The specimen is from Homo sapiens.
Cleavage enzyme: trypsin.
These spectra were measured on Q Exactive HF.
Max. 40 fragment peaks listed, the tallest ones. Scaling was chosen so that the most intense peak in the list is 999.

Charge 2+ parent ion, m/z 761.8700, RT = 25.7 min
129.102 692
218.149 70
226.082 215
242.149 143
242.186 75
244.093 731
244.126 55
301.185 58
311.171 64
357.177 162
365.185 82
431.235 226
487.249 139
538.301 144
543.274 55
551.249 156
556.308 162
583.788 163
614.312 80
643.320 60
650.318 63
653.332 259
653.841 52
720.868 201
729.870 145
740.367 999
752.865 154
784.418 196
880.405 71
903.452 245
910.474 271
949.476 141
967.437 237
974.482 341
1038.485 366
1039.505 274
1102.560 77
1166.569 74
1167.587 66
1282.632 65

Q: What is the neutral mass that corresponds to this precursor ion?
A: Applying (m/z − 1.00728) × 2 yields 1521.725 Da.

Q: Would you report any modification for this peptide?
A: Yes. To be listed: oxidation on M12.

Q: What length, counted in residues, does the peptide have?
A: 14 residues.

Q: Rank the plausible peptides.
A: ENIKASTEVGEM(ox)AK
Confidence: 90%

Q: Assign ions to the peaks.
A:
y1-H2O 129.102
y2 218.149
b2-H2O 226.082
b2 244.093
y3-CH4SO 301.185
b3 357.177
y3 365.185
y5-CH4SO 487.249
b5-H2O 538.301
y5 551.249
b5 556.308
y11^2 583.788
y6 650.318
p-CH4SO^2 729.870
p-H2O^2 752.865
y8 880.405
y9 967.437
y10-CH4SO 974.482
y10 1038.485
y11 1166.569

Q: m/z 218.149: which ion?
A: m/z 218.149 is y2: the last 2 residues (AK), charge 1+.

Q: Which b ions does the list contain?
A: b2, b3 and b5.

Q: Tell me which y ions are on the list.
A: y2, y3, y5, y6, y8, y9, y10 and y11.